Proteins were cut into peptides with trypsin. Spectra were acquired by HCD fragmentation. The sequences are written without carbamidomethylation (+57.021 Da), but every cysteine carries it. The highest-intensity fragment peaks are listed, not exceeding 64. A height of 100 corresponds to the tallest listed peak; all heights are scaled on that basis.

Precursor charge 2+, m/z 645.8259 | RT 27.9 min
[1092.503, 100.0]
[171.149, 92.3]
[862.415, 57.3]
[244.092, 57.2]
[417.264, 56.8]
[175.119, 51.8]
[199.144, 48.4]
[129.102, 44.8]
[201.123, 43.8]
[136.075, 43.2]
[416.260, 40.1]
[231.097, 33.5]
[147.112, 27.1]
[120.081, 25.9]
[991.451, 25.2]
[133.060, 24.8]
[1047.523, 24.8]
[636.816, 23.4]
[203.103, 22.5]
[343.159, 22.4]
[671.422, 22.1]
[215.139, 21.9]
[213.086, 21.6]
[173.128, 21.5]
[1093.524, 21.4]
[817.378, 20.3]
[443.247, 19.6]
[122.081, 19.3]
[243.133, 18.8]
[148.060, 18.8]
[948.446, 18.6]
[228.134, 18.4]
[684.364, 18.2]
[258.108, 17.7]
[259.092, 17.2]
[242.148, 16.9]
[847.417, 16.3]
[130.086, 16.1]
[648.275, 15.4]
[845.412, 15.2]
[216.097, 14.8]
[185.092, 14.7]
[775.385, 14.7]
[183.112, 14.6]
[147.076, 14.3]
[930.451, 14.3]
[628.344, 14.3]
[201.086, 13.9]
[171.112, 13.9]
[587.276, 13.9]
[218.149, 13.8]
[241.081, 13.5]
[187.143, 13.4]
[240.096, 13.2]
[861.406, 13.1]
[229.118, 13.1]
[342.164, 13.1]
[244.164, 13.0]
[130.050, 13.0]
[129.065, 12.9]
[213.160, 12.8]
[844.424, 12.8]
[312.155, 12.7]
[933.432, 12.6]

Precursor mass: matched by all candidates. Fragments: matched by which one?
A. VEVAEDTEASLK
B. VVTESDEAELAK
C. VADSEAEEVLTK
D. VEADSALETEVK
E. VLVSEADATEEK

Which one? B, VVTESDEAELAK. Matched b and y ions stand at 2 for A, 7 for B, 2 for C, 2 for D and 2 for E.

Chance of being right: 0.99
Interpreted peaks: [(129.102, "y1-H2O"), (130.086, "y1-NH3"), (147.112, "y1"), (171.149, "a2"), (199.144, "b2"), (201.123, "y2-NH3"), (218.149, "y2"), (443.247, "y4-NH3"), (636.816, "precursor-H2O++"), (775.385, "y7"), (862.415, "y8"), (991.451, "y9"), (1092.503, "y10")]